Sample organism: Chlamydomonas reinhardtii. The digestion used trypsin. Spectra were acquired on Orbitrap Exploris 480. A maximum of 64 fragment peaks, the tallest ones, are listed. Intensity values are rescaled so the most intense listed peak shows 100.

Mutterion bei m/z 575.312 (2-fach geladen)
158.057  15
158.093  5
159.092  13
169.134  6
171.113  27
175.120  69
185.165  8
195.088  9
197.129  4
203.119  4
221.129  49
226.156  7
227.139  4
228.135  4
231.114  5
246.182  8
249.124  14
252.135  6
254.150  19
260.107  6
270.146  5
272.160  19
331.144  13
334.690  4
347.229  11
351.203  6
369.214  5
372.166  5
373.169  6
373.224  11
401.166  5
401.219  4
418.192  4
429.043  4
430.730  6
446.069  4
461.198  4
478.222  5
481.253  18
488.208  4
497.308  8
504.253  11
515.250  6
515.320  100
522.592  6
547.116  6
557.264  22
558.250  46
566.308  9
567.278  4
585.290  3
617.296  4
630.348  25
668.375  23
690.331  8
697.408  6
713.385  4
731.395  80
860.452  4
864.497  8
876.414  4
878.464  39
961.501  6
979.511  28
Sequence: GLTFTDPATVK
P(correct): 0.99
Chemical formula: C52H84N12O17
Matched intensity: 57%
Bonds covered: 7 of 10
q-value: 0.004
Organism: Chlamydomonas reinhardtii
Observed mass: 1148.609 Da
Peptide ends: one end was not made by the enzyme
Ions assigned: 171.113: b2+, 221.129: internal TF-CO, 231.114: internal TF-H2O, 246.182: y2+, 249.124: internal TF, 252.135: internal PAT-H2O, 254.150: b3-H2O+, 270.146: internal PAT, 272.160: b3+, 347.229: y3+, 369.214: internal PATV, 401.219: b4-H2O+, 430.730: y8-H2O++, 481.253: y9-H2O++, 497.308: y5-H2O+, 515.320: y5+, 566.308: prec-H2O++, 617.296: b6-H2O+, 630.348: y6+, 713.385: y7-H2O+, 731.395: y7+, 860.452: y8-H2O+, 878.464: y8+, 961.501: y9-H2O+, 979.511: y9+